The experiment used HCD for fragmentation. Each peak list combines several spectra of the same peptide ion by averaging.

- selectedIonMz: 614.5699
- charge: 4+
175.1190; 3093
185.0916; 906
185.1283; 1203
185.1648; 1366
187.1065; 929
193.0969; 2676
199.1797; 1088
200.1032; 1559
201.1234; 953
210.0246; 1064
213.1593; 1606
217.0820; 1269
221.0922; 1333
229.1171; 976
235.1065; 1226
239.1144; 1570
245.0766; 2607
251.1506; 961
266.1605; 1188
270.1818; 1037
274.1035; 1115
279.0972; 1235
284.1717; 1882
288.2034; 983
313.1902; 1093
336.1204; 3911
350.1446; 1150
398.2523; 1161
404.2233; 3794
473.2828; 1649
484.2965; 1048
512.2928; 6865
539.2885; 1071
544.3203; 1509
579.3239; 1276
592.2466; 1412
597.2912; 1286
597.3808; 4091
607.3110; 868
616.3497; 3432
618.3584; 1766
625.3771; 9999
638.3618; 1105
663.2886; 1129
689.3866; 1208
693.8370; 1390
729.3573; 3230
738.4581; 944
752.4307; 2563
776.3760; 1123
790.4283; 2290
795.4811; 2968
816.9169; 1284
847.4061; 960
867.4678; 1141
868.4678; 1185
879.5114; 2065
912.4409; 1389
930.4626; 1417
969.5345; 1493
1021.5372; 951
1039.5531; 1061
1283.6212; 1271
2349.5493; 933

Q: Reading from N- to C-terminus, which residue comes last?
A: Lysine, i.e. K.

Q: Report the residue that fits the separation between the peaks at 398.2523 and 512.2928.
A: A residue mass of 114.0429, that of asparagine (N), matches the observed gap of 114.0405.

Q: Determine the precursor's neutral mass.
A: Result 2454.250 Da; calc: (m/z − 1.00728) × 4.

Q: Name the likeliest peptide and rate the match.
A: {"RQLNLLGYDVDEATDGVQALHK": "confident, 99%"}

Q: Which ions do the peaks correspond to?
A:
y2: 284.1717
y8: 867.4678
y10: 1039.5531
y12: 1283.6212
b3: 398.2523
b4: 512.2928
b5: 625.3771
b5^2+: 313.1902
b6: 738.4581
b7: 795.4811
b17^2+: 930.4626
y2-H2O: 266.1605
y5-NH3: 579.3239
y10-H2O: 1021.5372
a4: 484.2965
a5: 597.3808
internal TDG: 274.1035
internal GYD: 336.1204
y8 isotope: 868.4678

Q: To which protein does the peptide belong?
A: Sensor protein EvgS (evgS, P30855), residues 976 to 997.

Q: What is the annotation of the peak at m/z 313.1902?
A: That peak, m/z 313.1902, is b5^2+: the first 5 residues (RQLNL), charge 2+.

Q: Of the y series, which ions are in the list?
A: y2, y8, y10 and y12.

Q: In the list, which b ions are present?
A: b3, b4, b5, b6, b7 and b17.